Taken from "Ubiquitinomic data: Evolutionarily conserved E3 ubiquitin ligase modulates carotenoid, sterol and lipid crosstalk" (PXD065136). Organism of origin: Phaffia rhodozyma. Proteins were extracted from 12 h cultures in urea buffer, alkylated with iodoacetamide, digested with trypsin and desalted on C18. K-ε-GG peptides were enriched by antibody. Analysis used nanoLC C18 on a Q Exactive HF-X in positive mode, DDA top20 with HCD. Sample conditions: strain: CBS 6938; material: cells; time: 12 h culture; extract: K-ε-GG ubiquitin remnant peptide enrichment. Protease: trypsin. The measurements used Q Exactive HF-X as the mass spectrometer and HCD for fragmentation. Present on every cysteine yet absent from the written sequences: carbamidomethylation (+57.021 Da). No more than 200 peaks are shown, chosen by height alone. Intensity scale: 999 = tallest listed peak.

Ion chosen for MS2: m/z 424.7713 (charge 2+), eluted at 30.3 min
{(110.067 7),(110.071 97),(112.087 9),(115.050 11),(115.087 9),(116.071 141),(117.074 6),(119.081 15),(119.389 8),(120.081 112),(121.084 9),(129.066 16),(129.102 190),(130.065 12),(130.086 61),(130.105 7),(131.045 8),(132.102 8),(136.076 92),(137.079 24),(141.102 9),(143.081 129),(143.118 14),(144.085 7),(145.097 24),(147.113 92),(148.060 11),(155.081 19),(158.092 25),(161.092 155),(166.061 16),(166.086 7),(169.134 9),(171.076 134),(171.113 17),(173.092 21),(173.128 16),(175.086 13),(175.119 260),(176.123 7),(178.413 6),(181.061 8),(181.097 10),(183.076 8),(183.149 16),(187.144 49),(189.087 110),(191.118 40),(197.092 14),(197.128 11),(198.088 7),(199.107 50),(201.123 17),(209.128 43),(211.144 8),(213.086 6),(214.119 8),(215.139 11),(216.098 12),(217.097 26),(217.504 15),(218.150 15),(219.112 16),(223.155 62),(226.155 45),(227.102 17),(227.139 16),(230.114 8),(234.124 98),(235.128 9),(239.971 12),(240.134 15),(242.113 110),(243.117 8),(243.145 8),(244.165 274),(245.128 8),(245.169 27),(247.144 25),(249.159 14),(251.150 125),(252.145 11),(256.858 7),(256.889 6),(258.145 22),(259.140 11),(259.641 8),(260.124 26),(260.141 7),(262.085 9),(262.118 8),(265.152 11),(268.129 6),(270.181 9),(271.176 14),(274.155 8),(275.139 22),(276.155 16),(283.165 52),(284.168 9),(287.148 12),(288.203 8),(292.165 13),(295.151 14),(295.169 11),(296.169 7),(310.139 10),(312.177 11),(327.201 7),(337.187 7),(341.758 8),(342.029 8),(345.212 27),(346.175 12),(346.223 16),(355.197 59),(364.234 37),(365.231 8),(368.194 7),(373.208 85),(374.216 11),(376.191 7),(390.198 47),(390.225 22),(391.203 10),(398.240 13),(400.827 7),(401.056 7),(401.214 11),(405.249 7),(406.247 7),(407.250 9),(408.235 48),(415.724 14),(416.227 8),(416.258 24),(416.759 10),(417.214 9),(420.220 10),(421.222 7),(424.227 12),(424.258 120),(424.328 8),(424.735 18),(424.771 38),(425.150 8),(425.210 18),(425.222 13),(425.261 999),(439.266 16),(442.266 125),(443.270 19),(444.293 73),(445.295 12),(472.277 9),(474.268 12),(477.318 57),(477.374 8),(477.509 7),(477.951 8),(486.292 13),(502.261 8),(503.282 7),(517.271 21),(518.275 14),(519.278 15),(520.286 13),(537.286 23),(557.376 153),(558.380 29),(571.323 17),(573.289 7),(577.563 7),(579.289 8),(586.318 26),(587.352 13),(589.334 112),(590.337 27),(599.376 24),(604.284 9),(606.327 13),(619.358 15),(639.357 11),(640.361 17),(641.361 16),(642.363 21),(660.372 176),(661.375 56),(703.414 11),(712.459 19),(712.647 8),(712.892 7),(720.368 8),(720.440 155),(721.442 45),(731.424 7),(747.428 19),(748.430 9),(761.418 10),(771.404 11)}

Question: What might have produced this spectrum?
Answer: KYIGVLR (95%)

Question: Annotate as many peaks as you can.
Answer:
175.119 y1 +R
288.203 y2 +L
444.293 y4 +GV
557.376 y5 +I
720.440 y6 +Y
292.165 b2 +KY
405.249 b3 +I
158.092 y1-NH3
271.176 y2-NH3
703.414 y6-NH3
274.155 b2-H2O
275.139 b2-NH3
416.258 parent-NH3²⁺
424.771 parent²⁺
112.087 immonium R-NH3
136.076 immonium Y
137.079 immonium Y iso1
176.123 y1 iso1
416.759 parent-NH3²⁺ iso1
445.295 y4 iso1
558.380 y5 iso1
721.442 y6 iso1
Apparently also in the isolation window: STAFPTPK (2+, m/z 424.73): y1 147.113, b2 189.087, y2 244.165, b3 260.124, y3 345.212, y4 442.266, y5 589.334, y6 660.372, y7 761.418